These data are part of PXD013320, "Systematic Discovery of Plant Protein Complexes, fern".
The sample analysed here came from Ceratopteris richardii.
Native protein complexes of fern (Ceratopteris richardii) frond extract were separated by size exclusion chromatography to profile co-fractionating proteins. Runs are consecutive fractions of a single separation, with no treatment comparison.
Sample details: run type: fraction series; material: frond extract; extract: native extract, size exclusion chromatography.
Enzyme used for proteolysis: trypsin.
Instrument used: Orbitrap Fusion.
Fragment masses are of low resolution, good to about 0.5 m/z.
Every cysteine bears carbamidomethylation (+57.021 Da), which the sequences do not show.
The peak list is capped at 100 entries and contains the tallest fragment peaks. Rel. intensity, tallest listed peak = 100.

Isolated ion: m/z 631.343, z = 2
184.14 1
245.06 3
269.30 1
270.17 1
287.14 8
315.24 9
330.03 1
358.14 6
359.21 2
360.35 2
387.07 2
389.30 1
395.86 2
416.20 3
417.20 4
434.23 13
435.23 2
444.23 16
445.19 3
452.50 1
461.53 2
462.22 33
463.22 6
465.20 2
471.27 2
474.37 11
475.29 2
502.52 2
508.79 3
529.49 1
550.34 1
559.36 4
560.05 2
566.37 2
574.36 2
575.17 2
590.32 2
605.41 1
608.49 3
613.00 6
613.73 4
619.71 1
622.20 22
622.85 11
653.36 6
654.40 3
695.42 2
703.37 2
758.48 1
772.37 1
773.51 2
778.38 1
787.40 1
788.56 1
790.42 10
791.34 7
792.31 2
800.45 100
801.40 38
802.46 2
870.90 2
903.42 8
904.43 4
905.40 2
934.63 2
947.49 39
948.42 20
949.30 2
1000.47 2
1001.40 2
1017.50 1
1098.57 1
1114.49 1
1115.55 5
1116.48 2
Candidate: GSGLFPLDTQVK
How sure: confident, 99%
PTMs: none
Elemental formula: C57H92N14O18
Calculated mass: 1260.6714 Da
Cleavages seen: 4 of 11
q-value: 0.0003
Precursor neutral mass: 1260.671 Da
Residues whose order the peaks leave open: G1-L4, L7-V11
Fragment annotation:
- a4, 287.14
- b4, 315.24
- a5, 434.23
- b5-H2O, 444.23
- b5, 462.22
- b5 13C, 463.22
- y8-H2O²⁺, 465.20
- y8²⁺, 474.37
- prec-H2O²⁺, 622.20
- y6, 703.37
- y7, 800.45
- y7 13C, 801.40
- y8, 947.49
- y8 13C, 948.42
- b11, 1115.55
- b11 13C, 1116.48